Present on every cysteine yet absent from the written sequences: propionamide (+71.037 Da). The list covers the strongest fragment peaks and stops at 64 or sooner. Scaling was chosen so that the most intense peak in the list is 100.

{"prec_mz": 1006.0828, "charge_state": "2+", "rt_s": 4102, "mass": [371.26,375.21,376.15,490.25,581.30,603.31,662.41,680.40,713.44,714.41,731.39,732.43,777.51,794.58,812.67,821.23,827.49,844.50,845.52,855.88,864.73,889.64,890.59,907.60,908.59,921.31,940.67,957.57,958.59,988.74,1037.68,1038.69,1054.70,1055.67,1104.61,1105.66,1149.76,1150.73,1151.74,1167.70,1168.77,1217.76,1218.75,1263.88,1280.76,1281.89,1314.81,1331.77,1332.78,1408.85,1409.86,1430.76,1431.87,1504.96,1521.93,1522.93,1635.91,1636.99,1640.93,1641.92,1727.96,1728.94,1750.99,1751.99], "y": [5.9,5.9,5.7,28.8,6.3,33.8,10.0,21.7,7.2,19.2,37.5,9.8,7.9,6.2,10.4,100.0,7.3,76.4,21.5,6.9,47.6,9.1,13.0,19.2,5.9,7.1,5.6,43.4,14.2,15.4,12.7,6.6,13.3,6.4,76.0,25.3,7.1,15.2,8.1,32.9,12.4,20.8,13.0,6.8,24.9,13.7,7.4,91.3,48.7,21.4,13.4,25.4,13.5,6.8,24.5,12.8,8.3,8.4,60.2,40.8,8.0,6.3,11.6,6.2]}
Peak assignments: 376.15 (y3 +N(deam)NK) | 490.25 (y4 +N) | 603.31 (y5 +L) | 731.39 (y6 +Q) | 844.50 (y7 +L) | 957.57 (y8 +I) | 1104.61 (y9 +F) | 1217.76 (y10 +L) | 1331.77 (y11 +N) | 1430.76 (y12 +V) | 1640.93 (y14 +PL) | 821.23 (y14++) | 1727.96 (y15 +S) | 864.73 (y15++) | 921.31 (y16++ +L) | 371.26 (b4) | 581.30 (b6 +PL) | 680.40 (b7 +V) | 794.58 (b8 +N) | 907.60 (b9 +L) | 1054.70 (b10 +F) | 1167.70 (b11 +I) | 1280.76 (b12 +L) | 1408.85 (b13 +Q) | 1521.93 (b14 +L) | 1635.91 (b15 +N) | 1750.99 (b16 +N(deam)) | 713.44 (y6-H2O) | 714.41 (y6-NH3) | 827.49 (y7-NH3) | 1314.81 (y11-NH3) | 662.41 (b7-H2O) | 777.51 (b8-NH3) | 889.64 (b9-H2O) | 890.59 (b9-NH3) | 1037.68 (b10-NH3) | 1149.76 (b11-H2O) | 1150.73 (b11-NH3) | 1263.88 (b12-NH3) | 1504.96 (b14-NH3) | 732.43 (y6 isotope) | 845.52 (y7 isotope) | 908.59 (b9 isotope) | 958.59 (y8 isotope) | 1038.69 (b10-NH3 isotope) | 1055.67 (b10 isotope) | 1105.66 (y9 isotope) | 1151.74 (b11-NH3 isotope) | 1168.77 (b11 isotope) | 1218.75 (y10 isotope) | 1281.89 (b12 isotope) | 1332.78 (y11 isotope) | 1409.86 (b13 isotope) | 1431.87 (y12 isotope) | 1522.93 (b14 isotope) | 1636.99 (b15 isotope) | 1641.92 (y14 isotope) | 1728.94 (y15 isotope) | 1751.99 (b16 isotope)
Plausible peptides:
1. GLLSPLVNLFILQLNN(deam)NK: 0.45
2. GLLSPLVNLFILQLN(deam)NNK: 0.40
3. GLLSPLVNLFILQLNNN(deam)K: 0.10
Protein match: Chondroadherin (CHAD, O15335)
Location: 141-158
Taxon: Homo sapiens
Measured neutral mass: 2010.151 Da

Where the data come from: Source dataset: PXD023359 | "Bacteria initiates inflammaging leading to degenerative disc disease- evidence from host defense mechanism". This sample is of Homo sapiens origin. Sample details: clinical group: degenerated disc. Protease used: trypsin. MS/MS on LTQ Orbitrap Velos, fragmentation by CID. The fragment scans are low resolution (about ±0.5 m/z).